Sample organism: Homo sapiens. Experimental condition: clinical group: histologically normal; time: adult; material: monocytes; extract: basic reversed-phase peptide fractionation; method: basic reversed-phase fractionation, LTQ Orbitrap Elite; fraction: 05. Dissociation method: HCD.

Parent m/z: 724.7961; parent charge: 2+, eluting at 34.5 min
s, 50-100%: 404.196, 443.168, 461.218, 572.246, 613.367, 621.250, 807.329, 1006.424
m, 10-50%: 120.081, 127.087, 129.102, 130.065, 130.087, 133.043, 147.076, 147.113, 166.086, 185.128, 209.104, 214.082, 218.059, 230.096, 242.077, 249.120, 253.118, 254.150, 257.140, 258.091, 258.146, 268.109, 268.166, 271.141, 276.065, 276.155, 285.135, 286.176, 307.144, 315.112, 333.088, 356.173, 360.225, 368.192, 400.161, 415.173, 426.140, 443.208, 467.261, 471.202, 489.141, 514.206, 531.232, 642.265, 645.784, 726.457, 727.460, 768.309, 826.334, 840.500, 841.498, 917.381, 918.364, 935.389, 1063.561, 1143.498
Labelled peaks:
- immonium F, 120.081
- y1-H2O, 129.102
- y1-NH3, 130.087
- immonium C(cam), 133.043
- y1, 147.113
- int(HA), 209.104
- int(C(cam)G), 218.059
- int(PC(cam)-CO), 230.096
- int(FH-CO), 257.140
- int(PC(cam)), 258.091
- int(FH), 285.135
- y2, 307.144
- int(C(cam)GP), 315.112
- int(FHA), 356.173
- y3, 404.196
- a3, 415.173
- b3, 443.168
- y4-H2O, 443.208
- y4, 461.218
- b4, 514.206
- y9++, 572.246
- y5, 621.250
- b5, 642.265
- y10++, 645.784
- y6, 807.329
- y7-NH3, 918.364
- y7, 935.389
- y8, 1006.424
Peptide call: (carb)-DFHAQWC(cam)GPC(cam)K
ID confidence: very high
Theoretical neutral mass: 1447.5761 Da
Precursor mass error: +1.0 ppm
Measured neutral mass: 1447.578 Da